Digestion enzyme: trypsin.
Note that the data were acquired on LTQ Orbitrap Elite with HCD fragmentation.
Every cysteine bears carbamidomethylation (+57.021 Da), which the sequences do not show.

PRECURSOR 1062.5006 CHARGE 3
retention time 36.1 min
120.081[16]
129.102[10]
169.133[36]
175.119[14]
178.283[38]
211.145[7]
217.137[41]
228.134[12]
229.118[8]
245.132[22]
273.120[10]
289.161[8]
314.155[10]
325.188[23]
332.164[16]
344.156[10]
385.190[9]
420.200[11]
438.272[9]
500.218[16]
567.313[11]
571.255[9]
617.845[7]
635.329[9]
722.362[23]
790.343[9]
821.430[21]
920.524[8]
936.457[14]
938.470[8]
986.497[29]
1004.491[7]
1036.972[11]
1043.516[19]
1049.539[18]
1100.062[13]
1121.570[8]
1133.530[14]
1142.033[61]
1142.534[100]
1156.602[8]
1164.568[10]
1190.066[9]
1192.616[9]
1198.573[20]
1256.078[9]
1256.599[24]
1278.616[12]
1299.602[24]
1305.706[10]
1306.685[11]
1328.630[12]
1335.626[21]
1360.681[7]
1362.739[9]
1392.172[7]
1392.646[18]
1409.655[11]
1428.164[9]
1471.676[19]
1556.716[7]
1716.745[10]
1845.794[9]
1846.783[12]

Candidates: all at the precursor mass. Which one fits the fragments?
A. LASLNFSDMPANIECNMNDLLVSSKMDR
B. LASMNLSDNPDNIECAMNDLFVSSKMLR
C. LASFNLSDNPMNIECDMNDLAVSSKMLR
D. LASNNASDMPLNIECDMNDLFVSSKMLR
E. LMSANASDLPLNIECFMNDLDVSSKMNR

E: LMSANASDLPLNIECFMNDLDVSSKMNR.

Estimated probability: 99%
What each peak is:
120.081: immonium F
175.119: y1
211.145: internal LP
217.137: a2
228.134: internal LN
229.118: internal DL
245.132: b2
273.120: internal SAN
289.161: y2
314.155: b3-H2O
325.188: internal PLN
332.164: b3
344.156: internal SANA
385.190: b4-H2O
420.200: y3
438.272: internal LPLN
500.218: b5-NH3
567.313: internal PLNIE
571.255: b6-NH3
635.329: y5
722.362: y6
790.343: b8
821.430: y7
936.457: y8
1036.972: y17 2+
1049.539: y9
1142.033: y19 2+
1142.534: y19 2+ 13C
1164.568: y10
1190.066: y20-NH3 2+
1198.573: y20 2+
1256.078: y21 2+
1278.616: y11
1299.602: y22 2+
1409.655: y12
1556.716: y13
1716.745: y14
1845.794: y15
1846.783: y15 13C